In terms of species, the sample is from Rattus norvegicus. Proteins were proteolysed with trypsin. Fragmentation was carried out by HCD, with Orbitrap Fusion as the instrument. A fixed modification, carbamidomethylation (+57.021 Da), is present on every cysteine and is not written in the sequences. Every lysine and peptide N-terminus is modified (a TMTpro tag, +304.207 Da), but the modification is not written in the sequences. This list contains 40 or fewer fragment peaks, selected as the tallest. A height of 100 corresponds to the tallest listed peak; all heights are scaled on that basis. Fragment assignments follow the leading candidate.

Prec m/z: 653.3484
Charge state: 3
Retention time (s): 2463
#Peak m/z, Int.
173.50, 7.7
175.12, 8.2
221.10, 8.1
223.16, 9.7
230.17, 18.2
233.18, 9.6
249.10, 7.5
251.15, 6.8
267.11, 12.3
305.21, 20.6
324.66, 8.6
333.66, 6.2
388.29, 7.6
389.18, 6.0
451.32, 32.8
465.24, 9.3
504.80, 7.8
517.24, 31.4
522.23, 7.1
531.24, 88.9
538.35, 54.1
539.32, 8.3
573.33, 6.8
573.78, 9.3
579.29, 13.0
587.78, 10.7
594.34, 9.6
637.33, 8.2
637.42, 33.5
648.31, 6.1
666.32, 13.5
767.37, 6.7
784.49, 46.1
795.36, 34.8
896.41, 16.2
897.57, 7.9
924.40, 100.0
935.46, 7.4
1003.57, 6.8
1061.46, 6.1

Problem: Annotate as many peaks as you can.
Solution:
| m/z | ion |
|---|---|
| 223.16 | internal HI-CO |
| 249.10 | internal EH-H2O |
| 251.15 | internal HI |
| 267.11 | internal EH |
| 305.21 | whole tag |
| 451.32 | y1+ |
| 465.24 | b1+ |
| 522.23 | b6-H2O++ |
| 531.24 | b6++ |
| 538.35 | y2+ |
| 573.33 | y7-H2O++ |
| 579.29 | b2+ |
| 587.78 | b7++ |
| 637.42 | y3+ |
| 648.31 | b3-H2O+ |
| 666.32 | b3+ |
| 767.37 | a4+ |
| 784.49 | y4+ |
| 795.36 | b4+ |
| 896.41 | a5+ |
| 897.57 | y5+ |
| 924.40 | b5+ |
| 1061.46 | b6+ |

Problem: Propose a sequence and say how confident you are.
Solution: CNSEEHIFVSK (99%)